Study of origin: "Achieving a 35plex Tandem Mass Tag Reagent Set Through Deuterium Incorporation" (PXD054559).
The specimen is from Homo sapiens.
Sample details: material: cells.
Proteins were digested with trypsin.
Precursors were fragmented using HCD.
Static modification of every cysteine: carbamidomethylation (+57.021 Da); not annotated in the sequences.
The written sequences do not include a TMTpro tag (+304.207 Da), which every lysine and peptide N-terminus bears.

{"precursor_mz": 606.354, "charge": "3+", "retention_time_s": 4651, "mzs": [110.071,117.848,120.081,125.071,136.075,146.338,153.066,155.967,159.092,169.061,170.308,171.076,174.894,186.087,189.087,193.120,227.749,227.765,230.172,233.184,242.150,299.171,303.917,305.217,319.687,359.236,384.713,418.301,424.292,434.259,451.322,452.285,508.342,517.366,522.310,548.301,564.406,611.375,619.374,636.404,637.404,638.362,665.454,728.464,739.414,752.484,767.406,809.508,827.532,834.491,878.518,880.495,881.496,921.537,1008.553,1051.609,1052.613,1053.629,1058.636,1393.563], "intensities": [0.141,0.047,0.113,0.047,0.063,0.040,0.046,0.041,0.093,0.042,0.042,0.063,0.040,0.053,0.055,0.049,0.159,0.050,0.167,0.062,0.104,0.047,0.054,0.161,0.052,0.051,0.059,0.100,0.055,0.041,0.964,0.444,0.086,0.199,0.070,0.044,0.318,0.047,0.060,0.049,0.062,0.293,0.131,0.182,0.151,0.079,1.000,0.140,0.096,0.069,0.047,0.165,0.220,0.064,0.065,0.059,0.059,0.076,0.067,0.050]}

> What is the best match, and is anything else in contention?
FWELQGSTLK
Conf.: confident

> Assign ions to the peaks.
120.081 → Imm-F
159.092 → Imm-W
171.076 → internal ST-H2O
186.087 → internal QG
189.087 → internal ST
242.150 → internal LQ
299.171 → internal LQG
305.217 → cleaved tag
424.292 → a1
451.322 → y1
452.285 → b1
564.406 → y2
638.362 → b2
665.454 → y3
739.414 → a3
752.484 → y4
767.406 → b3
809.508 → y5
880.495 → b4
1008.553 → b5

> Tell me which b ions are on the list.
b1, b2, b3, b4 and b5.

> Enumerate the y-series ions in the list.
y1, y2, y3, y4 and y5.